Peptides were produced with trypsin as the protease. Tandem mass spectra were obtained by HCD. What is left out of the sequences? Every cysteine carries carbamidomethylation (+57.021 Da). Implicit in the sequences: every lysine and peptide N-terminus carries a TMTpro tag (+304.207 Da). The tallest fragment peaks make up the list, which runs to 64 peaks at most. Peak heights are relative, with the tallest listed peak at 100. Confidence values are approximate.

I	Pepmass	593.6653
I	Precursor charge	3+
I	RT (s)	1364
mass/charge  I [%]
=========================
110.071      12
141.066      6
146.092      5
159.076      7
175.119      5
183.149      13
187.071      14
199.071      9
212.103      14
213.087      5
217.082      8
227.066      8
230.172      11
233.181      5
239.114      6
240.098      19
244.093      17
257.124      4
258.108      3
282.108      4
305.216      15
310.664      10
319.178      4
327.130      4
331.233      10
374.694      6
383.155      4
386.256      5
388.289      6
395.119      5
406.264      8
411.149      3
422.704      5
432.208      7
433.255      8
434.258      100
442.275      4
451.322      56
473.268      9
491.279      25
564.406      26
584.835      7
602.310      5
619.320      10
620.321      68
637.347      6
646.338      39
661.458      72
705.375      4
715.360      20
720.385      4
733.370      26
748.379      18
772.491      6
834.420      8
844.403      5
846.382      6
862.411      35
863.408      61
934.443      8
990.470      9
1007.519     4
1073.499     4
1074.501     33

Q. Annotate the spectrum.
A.
199.071  int SE-H2O
213.087  int PD
217.082  int SE
240.098  int EQ-H2O
257.124  int QQ
258.108  int EQ
305.216  whole tag
331.233  y3++
406.264  a1
434.258  b1
451.322  y1
564.406  y2
646.338  b3
661.458  y3
705.375  a4
715.360  b4-H2O
733.370  b4
772.491  y4-NH3
834.420  a5
844.403  b5-H2O
862.411  b5
990.470  b6

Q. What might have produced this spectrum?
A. EPDSEQQPLK
Probability correct: 99%

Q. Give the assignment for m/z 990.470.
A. m/z: 990.470 | Ion: b6 | Description: the first 6 residues (EPDSEQ), charge 1+

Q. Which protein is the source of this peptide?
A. MAX gene-associated protein (MGA, Q8IWI9), residues 1282 to 1291.

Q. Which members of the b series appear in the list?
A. b1, b3, b4, b5 and b6.

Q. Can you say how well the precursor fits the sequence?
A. The error is +1.9 ppm, given a calculated m/z of 593.6642.